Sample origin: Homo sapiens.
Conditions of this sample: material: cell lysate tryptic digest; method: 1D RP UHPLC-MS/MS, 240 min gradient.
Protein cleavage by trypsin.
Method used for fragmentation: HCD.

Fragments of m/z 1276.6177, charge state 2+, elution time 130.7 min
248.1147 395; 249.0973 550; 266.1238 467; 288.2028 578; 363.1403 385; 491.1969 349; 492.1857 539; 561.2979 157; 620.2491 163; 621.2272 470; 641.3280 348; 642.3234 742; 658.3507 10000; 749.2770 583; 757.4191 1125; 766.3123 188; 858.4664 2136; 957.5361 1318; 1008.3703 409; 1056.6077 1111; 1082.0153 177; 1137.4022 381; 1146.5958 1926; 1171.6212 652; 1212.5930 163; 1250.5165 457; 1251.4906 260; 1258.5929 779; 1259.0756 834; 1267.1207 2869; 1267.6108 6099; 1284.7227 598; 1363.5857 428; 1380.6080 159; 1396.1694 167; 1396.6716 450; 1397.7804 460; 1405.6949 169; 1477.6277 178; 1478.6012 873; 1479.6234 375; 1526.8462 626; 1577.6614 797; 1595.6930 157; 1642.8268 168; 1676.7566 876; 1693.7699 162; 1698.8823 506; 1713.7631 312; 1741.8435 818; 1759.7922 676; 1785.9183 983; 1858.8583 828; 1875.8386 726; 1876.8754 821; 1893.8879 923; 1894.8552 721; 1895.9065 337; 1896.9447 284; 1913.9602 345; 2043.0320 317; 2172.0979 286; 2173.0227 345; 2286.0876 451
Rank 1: QHNEEQSGDELLDVVTVPSGELR selected as M+1 (90%)
Molecular formula: C106H171N31O42 | Calculated monoisotopic mass: 2550.2198 Da | Explained intensity: 80% | Cleavages seen: 17 of 22 | Protein: Fanconi anemia group I protein (FANCI, Q9NVI1) | Residues: 243-265 | Protein's organism: Homo sapiens
Peak labels: 658.3507 [y_6] | 1267.6108 [prec-NH3^2] | 1267.1207 [prec-H2O^2] | 858.4664 [y_8] | 957.5361 [y_9] | 757.4191 [y_7] | 1056.6077 [y_10] | 1785.9183 [y_17] | 1893.8879 [b_17] | 1676.7566 [b_15-NH3] | 1478.6012 [b_13-NH3] | 1876.8754 [b_17-NH3] | 1577.6614 [b_14-NH3] | 1875.8386 [b_17-H2O] | 1171.6212 [y_11] | 1526.8462 [y_14] | 1284.7227 [y_12] | 749.2770 [b_6-NH3] | 288.2028 [y_2] | 249.0973 [b_2-NH3] | 492.1857 [b_4-NH3] | 1698.8823 [y_16] | 621.2272 [b_5-NH3] | 266.1238 [b_2] | 1397.7804 [y_13] | 1250.5165 [b_11-NH3] | 2286.0876 [y_21] | 1363.5857 [b_12-NH3] | 1008.3703 [b_9-NH3] | 248.1147 [b_2-H2O] | 363.1403 [b_3-NH3] | 1137.4022 [b_10-NH3] | 491.1969 [b_4-H2O] | 641.3280 [y_6-NH3] | 1913.9602 [y_18] | 2043.0320 [y_19] | 2172.0979 [y_20] | 1896.9447 [y_18-NH3] | 766.3123 [b_6] | 1477.6277 [b_13-H2O] | 620.2491 [b_5-H2O] | 1693.7699 [b_15] | 1380.6080 [b_12] | 561.2979 [y_5]